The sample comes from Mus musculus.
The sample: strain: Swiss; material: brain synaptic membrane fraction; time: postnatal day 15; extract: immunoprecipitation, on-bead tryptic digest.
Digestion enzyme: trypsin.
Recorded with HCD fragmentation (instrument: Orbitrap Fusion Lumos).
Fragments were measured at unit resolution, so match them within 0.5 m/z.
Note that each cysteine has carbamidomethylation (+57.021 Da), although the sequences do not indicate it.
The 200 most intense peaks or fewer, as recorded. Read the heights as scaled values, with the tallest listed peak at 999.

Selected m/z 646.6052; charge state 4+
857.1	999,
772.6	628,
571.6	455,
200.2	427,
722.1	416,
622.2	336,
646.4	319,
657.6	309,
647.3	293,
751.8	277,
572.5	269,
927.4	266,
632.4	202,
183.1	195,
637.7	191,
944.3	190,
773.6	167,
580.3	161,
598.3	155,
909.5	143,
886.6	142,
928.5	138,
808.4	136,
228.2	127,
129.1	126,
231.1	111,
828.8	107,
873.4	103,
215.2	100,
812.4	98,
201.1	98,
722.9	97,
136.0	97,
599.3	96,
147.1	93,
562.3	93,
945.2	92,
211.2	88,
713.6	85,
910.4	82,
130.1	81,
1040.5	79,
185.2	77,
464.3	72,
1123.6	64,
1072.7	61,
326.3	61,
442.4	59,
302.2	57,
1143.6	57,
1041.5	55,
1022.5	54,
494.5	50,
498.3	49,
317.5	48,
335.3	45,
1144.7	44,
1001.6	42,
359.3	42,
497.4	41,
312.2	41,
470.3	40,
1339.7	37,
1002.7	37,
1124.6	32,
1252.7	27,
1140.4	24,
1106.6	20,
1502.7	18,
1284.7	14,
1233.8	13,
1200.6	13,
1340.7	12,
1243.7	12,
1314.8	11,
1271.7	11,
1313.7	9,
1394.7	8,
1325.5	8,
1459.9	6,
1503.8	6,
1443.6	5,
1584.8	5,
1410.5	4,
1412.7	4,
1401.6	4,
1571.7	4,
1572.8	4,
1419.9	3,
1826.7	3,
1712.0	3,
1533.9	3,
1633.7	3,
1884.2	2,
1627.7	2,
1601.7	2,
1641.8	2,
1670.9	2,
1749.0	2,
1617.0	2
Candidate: ELRAQVDDLTEAVAAKDSQLAVLK, probability 99%
Chemical formula: C111H191N31O39
Theoretical neutral mass: 2582.3915 Da
Explained intensity: 46%
Bonds covered: 16 of 23
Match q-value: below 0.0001
Protein match: Golgin subfamily A member 5 (Golga5, Q9QYE6)
Measured neutral mass: 2582.392 Da
Fragment annotation: 772.6 = y15++ | 200.2 = b3++ | 722.1 = y14++ | 622.2 = y12++ | 657.6 = y13++ | 927.4 = b8+ | 944.3 = y18++ | 580.3 = b5-H2O+ | 598.3 = b5+ | 909.5 = b8-H2O+ | 886.6 = y17++ | 928.5 = b8+ isotope | 129.1 = y1-H2O+ | 828.8 = y16++ | 873.4 = y8+ | 215.2 = a2+ | 812.4 = b7+ | 147.1 = y1+ | 1040.5 = b9+ | 464.3 = b8++ | 1123.6 = b10-H2O+ | 1072.7 = y10+ | 442.4 = a4+ | 1143.6 = y11+ | 1041.5 = b9+ isotope | 1022.5 = b9-H2O+ | 1144.7 = y11+ isotope | 1001.6 = y9+ | 359.3 = y3+ | 470.3 = b4+ | 1252.7 = b11-H2O+